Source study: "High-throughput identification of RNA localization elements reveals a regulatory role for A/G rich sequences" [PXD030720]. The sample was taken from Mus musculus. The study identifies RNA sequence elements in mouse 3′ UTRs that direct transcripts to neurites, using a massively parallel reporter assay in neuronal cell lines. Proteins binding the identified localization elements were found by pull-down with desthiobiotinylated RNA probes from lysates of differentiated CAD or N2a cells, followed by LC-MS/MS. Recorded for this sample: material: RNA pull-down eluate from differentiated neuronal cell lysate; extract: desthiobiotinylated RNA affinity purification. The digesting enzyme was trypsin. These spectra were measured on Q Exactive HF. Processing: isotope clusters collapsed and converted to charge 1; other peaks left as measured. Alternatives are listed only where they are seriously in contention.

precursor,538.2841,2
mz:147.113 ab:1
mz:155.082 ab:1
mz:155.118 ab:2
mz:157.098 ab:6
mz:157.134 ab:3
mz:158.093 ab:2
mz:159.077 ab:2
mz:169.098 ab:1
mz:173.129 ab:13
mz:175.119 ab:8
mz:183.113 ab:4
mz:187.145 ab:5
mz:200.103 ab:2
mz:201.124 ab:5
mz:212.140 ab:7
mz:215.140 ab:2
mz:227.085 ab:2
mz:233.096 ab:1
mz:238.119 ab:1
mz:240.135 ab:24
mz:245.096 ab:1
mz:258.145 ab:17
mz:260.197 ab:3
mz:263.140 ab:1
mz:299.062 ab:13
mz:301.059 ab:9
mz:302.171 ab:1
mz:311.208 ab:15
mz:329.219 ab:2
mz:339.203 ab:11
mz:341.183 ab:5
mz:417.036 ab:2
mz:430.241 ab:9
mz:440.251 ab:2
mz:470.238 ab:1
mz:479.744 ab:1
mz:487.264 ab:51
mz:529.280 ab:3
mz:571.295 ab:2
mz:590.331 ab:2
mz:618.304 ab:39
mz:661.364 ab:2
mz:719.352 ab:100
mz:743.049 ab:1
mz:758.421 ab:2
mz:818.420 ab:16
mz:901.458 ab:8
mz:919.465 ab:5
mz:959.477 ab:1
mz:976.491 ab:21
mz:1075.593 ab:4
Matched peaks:
ion	m/z
y1	175.12
y4	430.24
y5	487.26
y6	618.30
y7	719.35
y8	818.42
y9	919.47
y10	976.49
b2	157.10
b3	258.15
y1-NH3	158.09
y5-NH3	470.24
y10-H2O++	479.74
b3-H2O	240.14
b4-H2O	339.20
b5-H2O	440.25
b6-H2O	571.30
parent-H2O++	529.28
GP internal	155.08
GT internal	159.08
TV-CO internal	173.13
TV-H2O internal	183.11
TV internal	201.12
TM internal	233.10
TVT internal	302.17
Match: VGTVTMGPSAR
Estimated probability: 0.99
PTMs: none; Theoretical neutral mass: 1074.5492 Da; Precursor error: +4.2 ppm; Cleavages seen: 8 of 10; Observed mass: 1074.554 Da; Order taken from the database: P8-A10